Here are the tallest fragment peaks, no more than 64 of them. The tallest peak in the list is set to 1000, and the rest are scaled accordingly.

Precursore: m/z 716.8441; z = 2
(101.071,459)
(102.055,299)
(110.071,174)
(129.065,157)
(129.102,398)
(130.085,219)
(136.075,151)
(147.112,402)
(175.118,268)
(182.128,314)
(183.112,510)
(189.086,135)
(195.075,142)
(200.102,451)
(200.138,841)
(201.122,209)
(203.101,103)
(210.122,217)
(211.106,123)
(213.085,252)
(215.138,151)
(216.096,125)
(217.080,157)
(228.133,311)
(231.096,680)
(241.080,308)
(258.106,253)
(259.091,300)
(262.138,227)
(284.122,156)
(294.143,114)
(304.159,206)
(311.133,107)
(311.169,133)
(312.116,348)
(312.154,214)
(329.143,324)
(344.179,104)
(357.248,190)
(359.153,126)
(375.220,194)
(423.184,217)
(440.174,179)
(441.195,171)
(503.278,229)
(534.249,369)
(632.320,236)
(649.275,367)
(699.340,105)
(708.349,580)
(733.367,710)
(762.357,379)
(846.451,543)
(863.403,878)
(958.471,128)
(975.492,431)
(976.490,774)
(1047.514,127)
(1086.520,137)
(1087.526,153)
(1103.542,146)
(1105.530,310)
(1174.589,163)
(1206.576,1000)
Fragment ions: y1 +K at 147.112; y2 +D at 262.138; y3 +L at 375.220; y4 +Q at 503.278; y5 +E at 632.320; y6 +T at 733.367; y7 +L at 846.451; y8 +E at 975.492; y9 +Q at 1103.542; y10 +A at 1174.589; b2 +EE at 259.091; y1-H2O at 129.102; y1-NH3 at 130.085; y8-NH3 at 958.471; y9-NH3 at 1086.520; b2-H2O at 241.080; b3-H2O at 312.116; b4-H2O at 440.174; a1 at 102.055; a2 at 231.096; EAQ-H2O internal at 311.133; EAQ internal at 329.143; ELT internal at 344.179; TEQ internal at 359.153; imm Q at 101.071; y9-NH3 M+1 at 1087.526
Peptide call: EEAQELTEQLDK
Certainty: 99%
Calculated monoisotopic mass: 1431.6729 Da
Mass error: +0.5 ppm
Cleavages seen: 10 of 11
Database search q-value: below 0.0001

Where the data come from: Organism(s): Sparus aurata. Sample details: material: skin mucus; treatment: hypoxia. The enzyme used for digestion was trypsin. Instrument: Q Exactive.